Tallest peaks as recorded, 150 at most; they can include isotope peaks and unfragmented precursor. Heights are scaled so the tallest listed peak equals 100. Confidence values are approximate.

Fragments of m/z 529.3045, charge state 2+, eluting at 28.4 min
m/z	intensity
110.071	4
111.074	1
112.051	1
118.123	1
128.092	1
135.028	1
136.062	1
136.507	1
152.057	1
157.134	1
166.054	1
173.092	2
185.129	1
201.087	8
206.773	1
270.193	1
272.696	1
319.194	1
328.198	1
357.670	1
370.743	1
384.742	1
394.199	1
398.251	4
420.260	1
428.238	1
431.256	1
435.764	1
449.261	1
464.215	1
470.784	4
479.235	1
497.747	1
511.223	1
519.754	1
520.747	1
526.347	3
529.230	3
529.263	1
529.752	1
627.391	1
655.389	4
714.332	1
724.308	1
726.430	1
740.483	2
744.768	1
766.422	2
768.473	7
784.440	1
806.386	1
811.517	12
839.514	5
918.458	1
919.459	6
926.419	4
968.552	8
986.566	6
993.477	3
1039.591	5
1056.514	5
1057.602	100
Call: RLQKELAEA (confident, 99%)
Molecular formula: C45H80N14O15
Calculated mass: 1056.5928 Da
Precursor mass error: +1.6 ppm
Cleavages seen: 7 of 8
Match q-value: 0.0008
Protein's organism: Homo sapiens
Neutral mass: 1056.594 Da
Fragment assignments: 270.193 is b2 | 398.251 is b3 | 526.347 is b4 | 655.389 is b5 | 328.198 is b5^2+ | 768.473 is b6 | 384.742 is b6^2+ | 839.514 is b7 | 420.260 is b7^2+ | 968.552 is b8 | 201.087 is y2-H2O | 319.194 is b5-H2O^2+ | 627.391 is a5 | 740.483 is a6 | 811.517 is a7 | 1057.602 is p

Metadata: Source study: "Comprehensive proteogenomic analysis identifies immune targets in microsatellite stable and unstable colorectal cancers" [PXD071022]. The biological source of the sample is Homo sapiens. Take into account that no protease digestion was applied to these peptides. Instrument: Orbitrap Ascend.